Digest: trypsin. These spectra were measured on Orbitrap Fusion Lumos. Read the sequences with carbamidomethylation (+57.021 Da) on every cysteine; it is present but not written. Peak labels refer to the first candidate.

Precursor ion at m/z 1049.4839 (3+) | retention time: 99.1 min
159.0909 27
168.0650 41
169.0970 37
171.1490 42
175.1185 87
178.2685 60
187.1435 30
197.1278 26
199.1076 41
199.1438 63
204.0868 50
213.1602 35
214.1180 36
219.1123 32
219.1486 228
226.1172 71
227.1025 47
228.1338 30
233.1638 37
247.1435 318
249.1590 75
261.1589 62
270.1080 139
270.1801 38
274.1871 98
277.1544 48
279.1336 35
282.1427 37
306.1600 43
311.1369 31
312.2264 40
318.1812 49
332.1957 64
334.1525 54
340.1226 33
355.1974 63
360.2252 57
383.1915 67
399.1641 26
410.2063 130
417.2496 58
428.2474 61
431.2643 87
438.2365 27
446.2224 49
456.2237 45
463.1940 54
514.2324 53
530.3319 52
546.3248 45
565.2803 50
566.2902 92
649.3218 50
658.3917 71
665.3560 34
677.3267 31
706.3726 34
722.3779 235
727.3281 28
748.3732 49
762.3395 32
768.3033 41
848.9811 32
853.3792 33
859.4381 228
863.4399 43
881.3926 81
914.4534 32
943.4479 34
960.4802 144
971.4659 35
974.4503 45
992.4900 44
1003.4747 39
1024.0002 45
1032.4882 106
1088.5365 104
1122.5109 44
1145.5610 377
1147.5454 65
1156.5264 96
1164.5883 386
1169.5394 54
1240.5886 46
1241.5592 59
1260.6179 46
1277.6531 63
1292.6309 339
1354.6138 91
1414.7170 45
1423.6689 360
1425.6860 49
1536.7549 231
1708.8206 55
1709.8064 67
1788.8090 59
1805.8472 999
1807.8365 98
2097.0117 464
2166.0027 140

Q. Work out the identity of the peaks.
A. y1 (175.12), a2 (219.15), internal LN (228.13), b2 (247.14), internal YL-28 (249.16), internal PGD (270.11), y2 (274.19), internal YL (277.15), internal FY (311.14), internal PGDI (383.19), b3 (410.21), internal PGDIM (514.23), y4 (566.29), y5 (665.36), b6-17 (677.33), y6 (722.38), y7 (859.44), y8-17 (943.45), y8 (960.48), y18-18^2 (1003.47), y9 (1088.54), y10 (1145.56), b24^2 (1241.56), y11 (1292.63), y12 (1423.67), y13 (1536.75), y15 (1708.82), y16-17 (1788.81), y16 (1805.85)

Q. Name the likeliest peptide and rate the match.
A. VFYLNGGGAEDSMPGDIMFGQTHGVYEVR
How sure: very high, 99%

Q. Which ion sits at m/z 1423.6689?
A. m/z 1423.6689 represents y12, namely the last 12 residues (MFGQTHGVYEVR), charge 1+.

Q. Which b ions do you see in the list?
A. b2, b3 and b24.

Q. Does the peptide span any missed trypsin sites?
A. There are none.